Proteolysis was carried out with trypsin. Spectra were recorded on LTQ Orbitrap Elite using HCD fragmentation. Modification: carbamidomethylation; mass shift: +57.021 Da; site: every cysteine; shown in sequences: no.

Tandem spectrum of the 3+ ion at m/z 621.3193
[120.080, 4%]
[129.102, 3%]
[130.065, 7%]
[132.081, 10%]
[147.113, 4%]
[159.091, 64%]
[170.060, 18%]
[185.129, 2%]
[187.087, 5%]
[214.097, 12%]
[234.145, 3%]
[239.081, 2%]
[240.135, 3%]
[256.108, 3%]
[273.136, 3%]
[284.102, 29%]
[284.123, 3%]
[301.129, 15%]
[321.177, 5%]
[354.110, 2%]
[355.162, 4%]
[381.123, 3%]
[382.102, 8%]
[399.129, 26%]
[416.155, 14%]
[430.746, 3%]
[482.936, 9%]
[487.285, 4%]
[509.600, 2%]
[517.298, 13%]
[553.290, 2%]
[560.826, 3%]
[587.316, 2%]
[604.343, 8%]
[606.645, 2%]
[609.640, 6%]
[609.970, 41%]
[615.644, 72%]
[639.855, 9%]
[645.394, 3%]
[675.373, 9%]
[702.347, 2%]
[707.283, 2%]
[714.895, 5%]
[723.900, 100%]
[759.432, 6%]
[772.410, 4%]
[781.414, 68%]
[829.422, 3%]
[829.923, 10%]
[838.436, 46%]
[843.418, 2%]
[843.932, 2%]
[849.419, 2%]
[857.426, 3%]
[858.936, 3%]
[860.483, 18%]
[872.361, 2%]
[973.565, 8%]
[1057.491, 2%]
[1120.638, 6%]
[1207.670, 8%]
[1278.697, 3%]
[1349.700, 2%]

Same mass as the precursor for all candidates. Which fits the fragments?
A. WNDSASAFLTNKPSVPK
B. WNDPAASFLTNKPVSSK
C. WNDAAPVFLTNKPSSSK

Option B, WNDPAASFLTNKPVSSK. Count the b and y ions that match: 6 for A, 22 for B and 10 for C.

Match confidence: 99%
Peak identities: immonium F = 120.080 | y1-18 = 129.102 | y1 = 147.113 | immonium W = 159.091 | y2 = 234.145 | int. PAA = 240.135 | a2 = 273.136 | b2-17 = 284.102 | int. DPA = 284.123 | b2 = 301.129 | y3 = 321.177 | int. DPAA = 355.162 | b3-17 = 399.129 | b3 = 416.155 | y8^2 = 430.746 | y14^3 = 482.936 | y9^2 = 487.285 | y5 = 517.298 | y10^2 = 560.826 | int. PAASFL = 587.316 | y11^2 = 604.343 | prec-17^3 = 615.644 | y12^2 = 639.855 | y6 = 645.394 | y13^2 = 675.373 | y14-18^2 = 714.895 | y14^2 = 723.900 | y7 = 759.432 | y15-18^2 = 772.410 | y15^2 = 781.414 | y16-18^2 = 829.422 | y16-17^2 = 829.923 | y16^2 = 838.436 | b16-18^2 = 849.419 | y8 = 860.483 | b8-17 = 872.361 | y9 = 973.565 | y10 = 1120.638 | y11 = 1207.670 | y12 = 1278.697